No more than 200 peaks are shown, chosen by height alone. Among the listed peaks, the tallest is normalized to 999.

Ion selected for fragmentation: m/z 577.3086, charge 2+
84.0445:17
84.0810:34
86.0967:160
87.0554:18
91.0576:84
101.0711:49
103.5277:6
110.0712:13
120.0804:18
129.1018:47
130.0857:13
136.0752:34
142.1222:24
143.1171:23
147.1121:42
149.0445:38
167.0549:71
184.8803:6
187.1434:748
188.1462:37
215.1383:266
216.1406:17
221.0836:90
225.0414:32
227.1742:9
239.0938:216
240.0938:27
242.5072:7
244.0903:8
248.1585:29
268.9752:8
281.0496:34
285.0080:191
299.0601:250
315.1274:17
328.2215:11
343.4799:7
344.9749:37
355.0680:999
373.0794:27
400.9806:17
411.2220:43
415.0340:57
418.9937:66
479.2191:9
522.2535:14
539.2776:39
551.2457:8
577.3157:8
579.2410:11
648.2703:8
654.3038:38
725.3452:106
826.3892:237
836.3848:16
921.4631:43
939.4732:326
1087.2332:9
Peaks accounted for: 84.0445 -> Imm-Q-NH3, 84.0810 -> Imm-K-NH3, 86.0967 -> Imm-L/I, 101.0711 -> Imm-Q, 129.1018 -> y1-H2O, 130.0857 -> y1-NH3, 136.0752 -> Imm-Y, 147.1121 -> y1, 187.1434 -> a2, 188.1462 -> a2+i, 215.1383 -> b2, 216.1406 -> b2+i, 227.1742 -> int IL, 244.0903 -> int DQ, 248.1585 -> y2, 315.1274 -> int ADQ, 328.2215 -> b3, 411.2220 -> y3, 522.2535 -> y4-NH3, 539.2776 -> y4, 654.3038 -> y5, 725.3452 -> y6, 826.3892 -> y7, 921.4631 -> y8-H2O, 939.4732 -> y8
Best match: TILTADQYTK (almost certain)
PTMs: none
Monoisotopic mass: 1152.6027 Da
Mass error: -0.0 ppm
Intensity explained: 49%
Cleavages seen: 8 of 9
Order taken from the database: T1-I2

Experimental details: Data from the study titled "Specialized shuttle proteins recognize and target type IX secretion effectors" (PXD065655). The analysed material came from Flavobacterium johnsoniae. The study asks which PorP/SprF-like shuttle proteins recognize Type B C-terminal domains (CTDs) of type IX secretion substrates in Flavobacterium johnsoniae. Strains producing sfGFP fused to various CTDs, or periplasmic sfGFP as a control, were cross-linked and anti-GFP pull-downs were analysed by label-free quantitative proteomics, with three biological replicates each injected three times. Recorded for this sample: strain: CJ1827 (streptomycin-resistant derivative of ATCC 17061); material: cell lysate; medium: Casitone Yeast Extract (CYE); extract: anti-GFP co-immunoprecipitation after DSSO cross-linking. The protein sample was treated with trypsin for digestion. Acquisition instrument: Q Exactive Plus. These are deconvoluted peaks, so an ion of higher charge, the precursor included, can appear at its 1+ m/z.